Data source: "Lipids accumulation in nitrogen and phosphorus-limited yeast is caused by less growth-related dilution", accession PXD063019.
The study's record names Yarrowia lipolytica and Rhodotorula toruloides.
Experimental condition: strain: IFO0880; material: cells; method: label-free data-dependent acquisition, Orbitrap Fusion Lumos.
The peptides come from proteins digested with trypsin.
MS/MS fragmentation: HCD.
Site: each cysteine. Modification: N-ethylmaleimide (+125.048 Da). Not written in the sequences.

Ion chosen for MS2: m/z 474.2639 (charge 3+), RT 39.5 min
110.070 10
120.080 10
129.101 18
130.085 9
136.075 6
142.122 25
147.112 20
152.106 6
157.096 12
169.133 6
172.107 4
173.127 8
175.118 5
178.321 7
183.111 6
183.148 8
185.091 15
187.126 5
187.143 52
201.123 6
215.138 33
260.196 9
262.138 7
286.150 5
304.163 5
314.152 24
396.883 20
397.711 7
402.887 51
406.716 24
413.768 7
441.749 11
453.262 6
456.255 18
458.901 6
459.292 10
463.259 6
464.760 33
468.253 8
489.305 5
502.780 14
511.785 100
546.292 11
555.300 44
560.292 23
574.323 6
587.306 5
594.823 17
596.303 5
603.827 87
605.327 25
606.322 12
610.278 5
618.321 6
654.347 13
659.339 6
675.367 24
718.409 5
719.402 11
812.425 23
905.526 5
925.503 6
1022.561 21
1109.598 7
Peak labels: imm H (110.07); y1-H2O (129.10); y1-NH3 (130.09); y1 (147.11); PS-CO internal (157.10); PS internal (185.09); a2 (187.14); b2 (215.14); y2 (260.20); y7-H2O++ (397.71); y11+++ (402.89); y7++ (406.72); y4 (459.29); y8++ (463.26); y9-H2O++ (502.78); y9++ (511.79); y10-H2O++ (546.29); y10++ (555.30); y5 (574.32); y11-H2O++ (594.82); y11++ (603.83); y12++ (654.35); y6 (675.37); y7 (812.43); y8 (925.50); y9 (1022.56); y10 (1109.60)
First choice: ITPSPLHTDAQLK, 0.99
Calculated mass: 1419.7722 Da
Error: -1.6 ppm
Matched intensity: 64%
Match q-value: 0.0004
Neutral mass: 1419.770 Da
Order taken from the database: A10-Q11